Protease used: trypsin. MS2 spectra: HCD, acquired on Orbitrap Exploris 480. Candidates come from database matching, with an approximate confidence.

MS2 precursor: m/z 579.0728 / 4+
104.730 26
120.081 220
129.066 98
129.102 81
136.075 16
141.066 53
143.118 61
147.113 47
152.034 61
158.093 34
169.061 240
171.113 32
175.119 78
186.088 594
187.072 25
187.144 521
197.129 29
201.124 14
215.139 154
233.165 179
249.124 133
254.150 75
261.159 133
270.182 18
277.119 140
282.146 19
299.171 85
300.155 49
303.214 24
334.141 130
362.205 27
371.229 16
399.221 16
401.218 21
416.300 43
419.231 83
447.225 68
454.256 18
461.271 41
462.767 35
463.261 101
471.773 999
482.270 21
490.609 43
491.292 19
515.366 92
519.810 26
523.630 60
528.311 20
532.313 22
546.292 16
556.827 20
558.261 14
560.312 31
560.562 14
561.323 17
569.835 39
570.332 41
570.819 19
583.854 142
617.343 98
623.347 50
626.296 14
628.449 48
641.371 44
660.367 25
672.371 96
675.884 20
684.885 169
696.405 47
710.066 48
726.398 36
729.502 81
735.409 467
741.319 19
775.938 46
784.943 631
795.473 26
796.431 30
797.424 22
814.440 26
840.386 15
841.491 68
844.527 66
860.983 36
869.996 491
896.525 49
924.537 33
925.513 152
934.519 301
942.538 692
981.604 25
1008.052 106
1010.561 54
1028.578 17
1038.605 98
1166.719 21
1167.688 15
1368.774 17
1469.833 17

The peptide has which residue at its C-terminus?
The residue is arginine (R).

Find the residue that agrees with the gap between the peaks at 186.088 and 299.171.
The residue mass of leucine or isoleucine (L/I) is 113.084, which matches the gap of 113.083.

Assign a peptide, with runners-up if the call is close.
GQIFEGIVTSDKGHDTIVIKR (prob. 99%)

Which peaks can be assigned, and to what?
ion	m/z
Imm-F	120.08
int. GI-CO	143.12
a(2)	158.09
b(2)-NH3	169.06
int. GI	171.11
y(1)	175.12
b(2)	186.09
int. EG	187.07
int. TI-CO	187.14
int. TI-H2O	197.13
int. VT	201.12
int. TI	215.14
int. IF-CO	233.17
int. FE-CO	249.12
int. IF	261.16
int. GIV	270.18
int. FE	277.12
b(3)-NH3	282.15
b(3)	299.17
int. EGI	300.16
y(2)	303.21
int. FEG	334.14
int. GIVT	371.23
int. EGIV	399.22
y(3)	416.30
int. IFEG	447.23
y(13)^3+	490.61
y(8)^2+	491.29
y(4)	515.37
y(9)^2+	519.81
y(14)^3+	523.63
b(5)-NH3	558.26
y(15)^3+	561.32
y(10)^2+	583.85
y(17)^3+	623.35
y(5)	628.45
y(11)^2+	641.37
y(18)^3+	672.37
y(12)-H2O^2+	675.88
y(12)^2+	684.89
y(19)^3+	710.07
y(13)-H2O^2+	726.40
y(6)	729.50
y(13)^2+	735.41
y(14)-H2O^2+	775.94
y(14)^2+	784.94
y(15)^2+	841.49
y(7)	844.53
y(16)-H2O^2+	860.98
y(16)^2+	870.00
y(17)-H2O^2+	925.51
y(17)^2+	934.52
y(18)^2+	1008.05
y(9)	1038.61
y(12)	1368.77